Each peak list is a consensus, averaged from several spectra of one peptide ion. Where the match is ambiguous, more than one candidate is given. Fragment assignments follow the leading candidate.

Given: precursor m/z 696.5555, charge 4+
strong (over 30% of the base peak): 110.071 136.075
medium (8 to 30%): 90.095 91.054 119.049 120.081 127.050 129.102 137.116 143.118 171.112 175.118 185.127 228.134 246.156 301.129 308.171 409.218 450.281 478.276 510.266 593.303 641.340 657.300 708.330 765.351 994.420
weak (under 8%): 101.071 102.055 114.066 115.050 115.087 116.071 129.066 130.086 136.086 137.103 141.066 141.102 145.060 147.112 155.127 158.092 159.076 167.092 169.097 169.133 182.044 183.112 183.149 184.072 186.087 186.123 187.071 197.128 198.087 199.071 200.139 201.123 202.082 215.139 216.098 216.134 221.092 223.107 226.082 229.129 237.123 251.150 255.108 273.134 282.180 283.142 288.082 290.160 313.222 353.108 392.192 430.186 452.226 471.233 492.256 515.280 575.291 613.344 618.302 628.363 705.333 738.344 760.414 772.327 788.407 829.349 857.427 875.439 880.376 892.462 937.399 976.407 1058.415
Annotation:
y1+ +R 175.118
y2+ +A 246.156
y3+ +Y 409.218
y4+ +T 510.266
y5+ +M[Oxidation] 657.300
y6+ +D 772.327
y7+ +G 829.349
y10+ +GGN[Deamidated] 1058.415
b2+ +AV 171.112
b3+ +G 228.134
b5+ +LH 478.276
b6+ +Y 641.340
b7+ +F 788.407
b8+ +S 875.439
b14++ 738.344
y1-NH3+ 158.092
y2-NH3+ 229.129
y3-NH3+ 392.192
y4-H2O+ 492.256
y5-CH4SO+ 593.303
y6-CH4SO+ 708.330
y7-CH4SO+ 765.351
y8-CH4SO+ 880.376
y9-CH4SO+ 937.399
y10-CH4SO+ 994.420
b8-H2O+ 857.427
a2+ 143.118
a3+ 200.139
a5+ 450.281
a6+ 613.344
a7+ 760.414
internal-GG 115.050
internal-GE-CO 159.076
internal-NS-H2O 184.072
internal-KG 186.123
internal-GE 187.071
internal-NS 202.082
internal-SK 216.134
internal-YG 221.092
internal-LH 251.150
internal-HY-CO 273.134
internal-N[Deamidated]GD 288.082
internal-HY 301.129
internal-GLH 308.171
internal-GLHY 471.233
imm E 102.055
imm H 110.071
imm F 120.081
imm Y 136.075
Proposed peptide: AVGLHYFSKGN[Deamidated]GENSYGGN[Deamidated]GDM[Oxidation]TYAR (80%); alternatively AVGLHYFSKGNGEN[Deamidated]SYGGN[Deamidated]GDM[Oxidation]TYAR (15%)
Positional isomers that this scan does not fully resolve.
From protein: Outer membrane porin F (ompF, P02931)
Location: 39-64
Taxon: Escherichia coli

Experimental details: The analysed material came from Escherichia coli. Dissociation method: HCD.